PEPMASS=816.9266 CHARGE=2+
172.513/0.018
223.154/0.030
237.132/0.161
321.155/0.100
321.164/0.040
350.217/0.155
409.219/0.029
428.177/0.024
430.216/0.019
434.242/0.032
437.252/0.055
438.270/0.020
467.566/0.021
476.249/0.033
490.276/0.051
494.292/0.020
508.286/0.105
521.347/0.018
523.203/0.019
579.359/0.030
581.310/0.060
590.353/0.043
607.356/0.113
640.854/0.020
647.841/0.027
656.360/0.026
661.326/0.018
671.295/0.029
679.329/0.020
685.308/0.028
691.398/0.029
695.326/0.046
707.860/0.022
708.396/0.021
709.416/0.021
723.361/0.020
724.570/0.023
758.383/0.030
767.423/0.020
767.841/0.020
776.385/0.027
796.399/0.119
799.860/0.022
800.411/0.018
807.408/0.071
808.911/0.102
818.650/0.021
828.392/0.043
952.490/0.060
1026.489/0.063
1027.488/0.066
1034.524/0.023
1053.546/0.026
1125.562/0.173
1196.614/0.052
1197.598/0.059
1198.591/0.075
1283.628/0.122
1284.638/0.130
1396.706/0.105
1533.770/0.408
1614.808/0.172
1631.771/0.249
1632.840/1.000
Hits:
- VHLSAINENTFLM(+15.99)K (good, 90%)
PTMs: oxidation on M13
Precursor error: +2.8 ppm
Matched intensity: 54%
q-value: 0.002
Source protein: Vitellogenin (LOC113039914, A0A6P6J2U4)
Location: 58-71
Explained peaks:
ion	m/z
precursor	1632.840
y13	1533.770
y9	1125.562
b2	237.132
b3	350.217
y11 isotope	1284.638
y11	1283.628
b5	508.286
y12	1396.706
b4	437.252
y10	1196.614
b5-H2O	490.276
internal-NTFL	476.249
y13-H2O(2+)	758.383
internal-HLSA	409.219

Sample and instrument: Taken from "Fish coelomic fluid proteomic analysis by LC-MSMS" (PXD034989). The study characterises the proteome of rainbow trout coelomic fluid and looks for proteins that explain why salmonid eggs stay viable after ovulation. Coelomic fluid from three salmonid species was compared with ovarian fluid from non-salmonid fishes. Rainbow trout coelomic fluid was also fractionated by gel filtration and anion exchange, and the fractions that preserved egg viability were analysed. Protein cleavage by trypsin. Data were collected on timsTOF Pro.